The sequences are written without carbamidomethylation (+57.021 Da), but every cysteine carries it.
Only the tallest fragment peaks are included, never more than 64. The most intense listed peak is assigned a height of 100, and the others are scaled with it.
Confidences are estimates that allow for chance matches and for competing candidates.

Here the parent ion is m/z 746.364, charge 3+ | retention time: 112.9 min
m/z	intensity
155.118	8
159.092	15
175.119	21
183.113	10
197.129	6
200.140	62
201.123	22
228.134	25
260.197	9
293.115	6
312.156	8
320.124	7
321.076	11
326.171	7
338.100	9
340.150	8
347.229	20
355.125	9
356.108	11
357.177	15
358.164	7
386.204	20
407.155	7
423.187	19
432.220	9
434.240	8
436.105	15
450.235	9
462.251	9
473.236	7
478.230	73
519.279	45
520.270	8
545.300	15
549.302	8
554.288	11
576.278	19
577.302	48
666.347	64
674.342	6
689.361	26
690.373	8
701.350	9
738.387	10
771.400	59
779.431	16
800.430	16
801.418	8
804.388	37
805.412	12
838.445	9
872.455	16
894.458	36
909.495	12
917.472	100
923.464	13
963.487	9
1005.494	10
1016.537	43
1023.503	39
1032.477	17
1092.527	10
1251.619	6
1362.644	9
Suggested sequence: FPLDLDVYELCTPELQER - near certain
Modifications: only the fixed ones; Elemental formula: C100H153N23O33S; Share of listed intensity explained: 18%; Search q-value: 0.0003; Precursor neutral mass: 2236.070 Da; Order not shown by the fragments: F1-D4, L5-D6, Q16-E17
Ions assigned: y1 (175.119), y6++ (386.204), y3 (432.220), b4 (473.236), y4 (545.300), y5 (674.342), b6 (701.350), y6 (771.400), b7 (800.430), y7 (872.455), b8 (963.487), y8 (1032.477), b9 (1092.527)

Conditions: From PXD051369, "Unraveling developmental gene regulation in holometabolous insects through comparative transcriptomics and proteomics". Organism of origin: Bombyx mori. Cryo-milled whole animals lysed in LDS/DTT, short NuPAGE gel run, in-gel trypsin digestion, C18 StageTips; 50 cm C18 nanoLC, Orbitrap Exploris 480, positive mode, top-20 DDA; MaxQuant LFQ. The sample: material: whole animal; time: egg, freshly laid (white); stage: egg. Protein cleavage by trypsin. The peptide ions were fragmented by HCD; the mass spectrometer was Orbitrap Exploris 480.